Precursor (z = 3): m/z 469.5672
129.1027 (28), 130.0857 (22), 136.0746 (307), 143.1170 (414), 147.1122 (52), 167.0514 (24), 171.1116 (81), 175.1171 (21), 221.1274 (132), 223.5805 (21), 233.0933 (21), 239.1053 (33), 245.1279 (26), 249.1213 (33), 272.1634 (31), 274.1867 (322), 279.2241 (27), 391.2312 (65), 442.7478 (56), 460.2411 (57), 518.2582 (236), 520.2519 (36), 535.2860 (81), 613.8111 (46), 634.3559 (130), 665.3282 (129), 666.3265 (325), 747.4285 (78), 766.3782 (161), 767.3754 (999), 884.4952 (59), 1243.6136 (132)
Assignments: 136.0746 = Imm-Y, 518.2582 = y5-17, 1243.6136 = y11, 634.3559 = y6, 535.2860 = y5, 747.4285 = y7, 391.2312 = y3, 884.4952 = y8, 442.7478 = y8^2+, 147.1122 = y1, 613.8111 = y11-17^2+, 129.1027 = y1-18, 130.0857 = y1-17
Best hit: YNNMHIVGSPFK - almost certain
PTMs: none
Theoretical neutral mass: 1405.6813 Da
Error: -1.1 ppm
Explained intensity: 31%
Cleavages seen: 7 of 11
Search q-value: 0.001
Order not fixed by the main ion series: N2-M4, G8-S9, P10-F11

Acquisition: Organism: Drosophila melanogaster. Sample conditions: strain: S2 cells; material: nuclear extract; extract: immunoprecipitation eluate. Proteins were cut into peptides with trypsin. For these measurements the instrument was Orbitrap Fusion Lumos.